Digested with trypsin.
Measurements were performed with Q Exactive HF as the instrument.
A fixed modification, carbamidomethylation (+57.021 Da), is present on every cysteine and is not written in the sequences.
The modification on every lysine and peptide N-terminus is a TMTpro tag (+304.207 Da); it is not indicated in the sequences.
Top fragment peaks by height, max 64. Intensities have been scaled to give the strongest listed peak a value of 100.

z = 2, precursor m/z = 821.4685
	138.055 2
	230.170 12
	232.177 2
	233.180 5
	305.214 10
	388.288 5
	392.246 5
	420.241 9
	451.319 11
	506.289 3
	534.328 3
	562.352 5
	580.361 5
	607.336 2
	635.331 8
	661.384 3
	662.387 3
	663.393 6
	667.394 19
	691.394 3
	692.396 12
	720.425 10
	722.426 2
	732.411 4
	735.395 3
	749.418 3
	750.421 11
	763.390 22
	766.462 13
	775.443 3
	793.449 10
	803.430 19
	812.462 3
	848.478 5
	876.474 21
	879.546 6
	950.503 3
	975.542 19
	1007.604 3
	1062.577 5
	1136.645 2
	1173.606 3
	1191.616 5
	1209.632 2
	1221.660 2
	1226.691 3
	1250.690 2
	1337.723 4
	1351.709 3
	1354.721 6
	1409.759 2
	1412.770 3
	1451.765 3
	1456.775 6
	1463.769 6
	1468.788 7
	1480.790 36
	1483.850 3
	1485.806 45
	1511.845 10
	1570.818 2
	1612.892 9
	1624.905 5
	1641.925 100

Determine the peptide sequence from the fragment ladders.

With m/z 821.4685 and charge 2+, the precursor has a neutral mass of 1640.922 Da.

y ions, from the C-terminus, starting at water plus a proton (19.018):
y1 451.319: +432.301 = K(+304.21)
y2 580.361: +129.042 = E
y3 667.394: +87.033 = S
y4 766.462: +99.068 = V
y5 879.546: +113.084 = L/I
y6 1007.604: +128.058 = Q
y7 1136.645: +129.041 = E
y8 1250.690: +114.045 = N
What remains between the final y ion and the whole peptide (MH+)? 391.24 = S with the terminal +304.21

b ions: N-terminus first, starting mass one proton (1.007):
b1 392.246: +391.239 = S with the terminal +304.21
b2 506.289: +114.043 = N
b3 635.331: +129.042 = E
b4 763.390: +128.059 = Q
b5 876.474: +113.084 = L/I
b6 975.542: +99.068 = V
b7 1062.577: +87.035 = S
b8 1191.616: +129.039 = E
The gap from the last b ion to the whole peptide (MH+, less water) is 432.30, which corresponds to K(+304.21)

Spectrum assigned to SNEQIVSEK (calc. 1640.923 Da). Telling L from I takes more than these masses.

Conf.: near certain, 99%
Peaks accounted for: 305.214 (whole tag) | 392.246 (b1) | 451.319 (y1) | 506.289 (b2) | 562.352 (y2-H2O) | 580.361 (y2) | 607.336 (a3) | 635.331 (b3) | 667.394 (y3) | 735.395 (a4) | 763.390 (b4) | 766.462 (y4) | 812.462 (parent-H2O^2+) | 848.478 (a5) | 876.474 (b5) | 879.546 (y5) | 975.542 (b6) | 1007.604 (y6) | 1062.577 (b7) | 1136.645 (y7) | 1173.606 (b8-H2O) | 1191.616 (b8) | 1250.690 (y8) | 1641.925 (parent)